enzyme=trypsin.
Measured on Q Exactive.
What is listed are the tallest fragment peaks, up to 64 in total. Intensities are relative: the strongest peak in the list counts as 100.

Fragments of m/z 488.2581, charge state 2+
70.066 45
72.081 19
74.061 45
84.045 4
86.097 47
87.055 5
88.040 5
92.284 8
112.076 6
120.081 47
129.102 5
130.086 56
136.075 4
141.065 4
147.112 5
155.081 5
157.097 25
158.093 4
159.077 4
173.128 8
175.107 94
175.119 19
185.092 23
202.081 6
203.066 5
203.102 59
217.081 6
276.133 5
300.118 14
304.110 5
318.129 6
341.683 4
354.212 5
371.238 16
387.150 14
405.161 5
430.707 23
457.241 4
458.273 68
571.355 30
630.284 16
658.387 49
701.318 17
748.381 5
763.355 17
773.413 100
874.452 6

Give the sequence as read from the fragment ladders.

The precursor at m/z 488.2581 with charge 2+ has a neutral mass of 974.502 Da.

y ladder (C-terminus first), start = water + proton (19.018):
y1 175.119: +156.101 = R
y3 371.238: +196.119 = possibly P + V (order not shown)
y4 458.273: +87.035 = S
y5 571.355: +113.082 = L/I
y6 658.387: +87.032 = S
y7 773.413: +115.026 = D
MH+ - last y ion: 202.10 = possibly A + M, or T + T (order not shown)

b series, N-terminal residue first, counted from a proton (1.007):
b2 203.102: +202.095 = possibly A + M, or T + T (order not shown)
b3 318.129: +115.027 = D
b4 405.161: +87.032 = S

Combined: [gap 202.095]DSLS[gap 196.119]R. These steps give only the mass of each gap. Leu and Ile weigh the same, so both are written L.

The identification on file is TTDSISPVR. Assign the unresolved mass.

TT accounts for the 202.095 gap (calc. 202.095).
PV accounts for the 196.119 gap (calc. 196.121).
Peptide mass: 974.503 Da (calculated).

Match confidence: secure
Assigned peaks: Imm-P 70.066; Imm-V 72.081; a1 74.061; Imm-L/I 86.097; Imm-D 88.040; y1-NH3 158.093; a2 175.107; y1 175.119; b2-H2O 185.092; int(DS) 203.066; b2 203.102; int(TD) 217.081; b3-H2O 300.118; b3 318.129; y3-NH3 354.212; y3 371.238; b4-H2O 387.150; b4 405.161; y4 458.273; y5 571.355; y6 658.387; y7 773.413